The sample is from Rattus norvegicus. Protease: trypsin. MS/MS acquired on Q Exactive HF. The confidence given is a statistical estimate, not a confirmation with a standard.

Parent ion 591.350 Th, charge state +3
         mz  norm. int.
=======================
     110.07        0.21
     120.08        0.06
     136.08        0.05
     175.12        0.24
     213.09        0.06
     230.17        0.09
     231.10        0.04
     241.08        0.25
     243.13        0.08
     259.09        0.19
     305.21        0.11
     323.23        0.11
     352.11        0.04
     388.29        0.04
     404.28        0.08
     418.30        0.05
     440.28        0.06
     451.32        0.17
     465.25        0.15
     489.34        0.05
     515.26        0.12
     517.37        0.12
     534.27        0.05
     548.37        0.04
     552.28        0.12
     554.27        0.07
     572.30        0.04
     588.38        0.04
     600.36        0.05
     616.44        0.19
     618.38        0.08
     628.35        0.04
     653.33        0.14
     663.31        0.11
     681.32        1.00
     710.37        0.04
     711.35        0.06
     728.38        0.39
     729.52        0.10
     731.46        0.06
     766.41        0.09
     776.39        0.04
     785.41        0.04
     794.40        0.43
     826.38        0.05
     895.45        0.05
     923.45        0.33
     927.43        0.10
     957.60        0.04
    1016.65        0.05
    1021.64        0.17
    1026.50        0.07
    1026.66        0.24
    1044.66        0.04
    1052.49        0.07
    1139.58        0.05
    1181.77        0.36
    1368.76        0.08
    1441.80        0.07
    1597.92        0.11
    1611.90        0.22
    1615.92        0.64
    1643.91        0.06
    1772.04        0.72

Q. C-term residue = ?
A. Arginine, R.

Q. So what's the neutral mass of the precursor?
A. Evaluating 3 × (m/z − 1.00728) gives 1771.028 Da.

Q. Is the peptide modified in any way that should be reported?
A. Yes. The peptide carries the following: a TMTpro tag on the N-terminus.

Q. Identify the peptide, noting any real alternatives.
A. (tmtpro)-VLVIVTDGRPQDR [99%]

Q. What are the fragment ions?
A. {"y1": 175.12, "cleaved tag": 305.21, "b1": 404.28, "y4": 515.26, "b2": 517.37, "b3": 616.44, "y11^2": 628.35, "y6-H2O": 710.37, "y6-NH3": 711.35, "y6": 728.38, "b4": 729.52, "y7-NH3": 826.38, "y8-NH3": 927.43, "y9-NH3": 1026.50, "b7-H2O": 1026.66, "b7": 1044.66, "y10-NH3": 1139.58, "y12": 1368.76, "b12": 1597.92, "precursor": 1772.04}

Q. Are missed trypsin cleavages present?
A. No, none.

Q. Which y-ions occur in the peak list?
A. y1, y4, y6, y11 and y12.

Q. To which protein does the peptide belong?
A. Matrilin-4 (Matn4_predicted, A6JX79), residues 156 to 168; it is shared, with other genes numbering 1.